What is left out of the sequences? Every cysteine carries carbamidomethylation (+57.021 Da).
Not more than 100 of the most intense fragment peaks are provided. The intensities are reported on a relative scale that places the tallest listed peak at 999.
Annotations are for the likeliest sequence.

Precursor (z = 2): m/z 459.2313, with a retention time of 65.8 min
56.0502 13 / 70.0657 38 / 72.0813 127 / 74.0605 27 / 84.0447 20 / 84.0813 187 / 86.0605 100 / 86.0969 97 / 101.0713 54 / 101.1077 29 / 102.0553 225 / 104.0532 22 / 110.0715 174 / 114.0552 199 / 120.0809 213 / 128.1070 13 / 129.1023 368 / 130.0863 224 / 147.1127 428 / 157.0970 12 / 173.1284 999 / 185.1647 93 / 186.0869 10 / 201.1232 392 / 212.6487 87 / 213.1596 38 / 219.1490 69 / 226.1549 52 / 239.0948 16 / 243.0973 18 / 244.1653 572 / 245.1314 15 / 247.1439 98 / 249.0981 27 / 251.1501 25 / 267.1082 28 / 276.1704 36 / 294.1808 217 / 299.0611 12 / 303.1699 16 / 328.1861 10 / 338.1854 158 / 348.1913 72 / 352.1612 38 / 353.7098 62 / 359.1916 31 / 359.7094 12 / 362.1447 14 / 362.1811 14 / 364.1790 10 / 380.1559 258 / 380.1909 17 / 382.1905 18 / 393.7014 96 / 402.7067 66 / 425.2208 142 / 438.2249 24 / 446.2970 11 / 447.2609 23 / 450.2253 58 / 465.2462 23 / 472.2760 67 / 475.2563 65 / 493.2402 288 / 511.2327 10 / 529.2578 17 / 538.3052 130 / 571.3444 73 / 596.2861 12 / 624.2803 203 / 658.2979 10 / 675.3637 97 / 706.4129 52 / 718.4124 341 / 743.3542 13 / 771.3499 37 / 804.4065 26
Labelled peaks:
y1	147.1127
y1-H2O	129.1023
b4	493.2402
b3	380.1559
imm(E)	102.0553
y1-NH3	130.0863
y2	294.1808
imm(F)	120.0809
b5	624.2803
b1	114.0552
imm(K-NH3)	84.0813
imm(H)	110.0715
y5++	338.1854
y3	425.2208
y4	538.3052
a1	86.0605
imm(L/I)	86.0969
y5	675.3637
y6-H2O++	393.7014
y6++	402.7067
p-H2O++	450.2253
a3	352.1612
b6	771.3499
y2-H2O	276.1704
imm(K)	101.1077
internal EH	267.1082
internal EH-H2O	249.0981
y6	804.4065
internal HL	251.1501
a4	465.2462
imm(M)	104.0532
imm(E-H2O)	84.0447
internal HLM	382.1905
b2	243.0973
internal EHL	380.1909
internal HLMF	529.2578
internal LM	245.1314
b3-H2O	362.1447
internal EHL-H2O	362.1811
a6	743.3542
a5	596.2861
internal EHLM	511.2327
Sequence: [Acetyl]-AEHLMFK (0.99)
Mods: acetylation on the N-terminus; Formula: C42H64N10O11S; Theoretical neutral mass: 916.4477 Da; Explained intensity: 55%; Protein: Guanine nucleotide-binding protein subunit beta-like protein (CNAG_05465, J9W3X8); Residues: 2-8; Protein's organism: Cryptococcus neoformans
Likely co-fragmented peptide: TVFVIDPK (2+, m/z 459.77): b2 201.1232, y2 244.1653, b3 348.1913, y3 359.1916, b4 447.2609, y4 472.2760, y5 571.3444, y6 718.4124

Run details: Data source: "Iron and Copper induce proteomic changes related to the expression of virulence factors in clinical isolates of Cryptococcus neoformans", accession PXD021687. The analysed material came from Cryptococcus neoformans VNI. Sample details: strain: clinical isolate 2807 (VNI); material: cytoplasmic protein extract of yeast cells; medium: minimal medium. Proteolysis was carried out with trypsin. Analysis was carried out on Q Exactive HF.